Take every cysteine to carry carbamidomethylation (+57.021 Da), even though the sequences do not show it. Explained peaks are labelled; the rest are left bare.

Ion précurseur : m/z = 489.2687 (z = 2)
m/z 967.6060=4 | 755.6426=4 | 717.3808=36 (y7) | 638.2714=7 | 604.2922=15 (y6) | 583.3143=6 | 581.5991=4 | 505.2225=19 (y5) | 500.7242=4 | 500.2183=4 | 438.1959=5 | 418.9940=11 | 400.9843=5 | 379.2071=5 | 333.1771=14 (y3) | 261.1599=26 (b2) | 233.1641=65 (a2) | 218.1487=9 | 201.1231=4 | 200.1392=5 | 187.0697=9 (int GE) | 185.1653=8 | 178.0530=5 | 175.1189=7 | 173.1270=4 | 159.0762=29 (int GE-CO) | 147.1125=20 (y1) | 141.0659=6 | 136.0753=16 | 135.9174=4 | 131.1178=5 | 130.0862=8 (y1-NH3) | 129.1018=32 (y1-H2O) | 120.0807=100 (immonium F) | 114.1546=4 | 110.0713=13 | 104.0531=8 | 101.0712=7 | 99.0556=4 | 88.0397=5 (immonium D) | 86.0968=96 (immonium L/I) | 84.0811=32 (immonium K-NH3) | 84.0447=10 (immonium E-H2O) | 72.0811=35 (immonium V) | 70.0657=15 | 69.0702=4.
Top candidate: FLLVGDGEK
Confidence: confident
PTMs: none; Backbone bonds with an ion: 5 of 8; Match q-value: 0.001; Observed mass: 976.523 Da; Residues the ladder does not order: F1-L2, G5-D6, G7-E8

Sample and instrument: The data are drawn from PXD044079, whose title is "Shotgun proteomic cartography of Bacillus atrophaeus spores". Taxon: Bacillus atrophaeus ATCC 9372. Experimental condition: strain: ATCC 9372; material: spores; extract: SDS-PAGE single band, trypsin digest. Protease: trypsin. Instrument for these spectra: Q Exactive HF.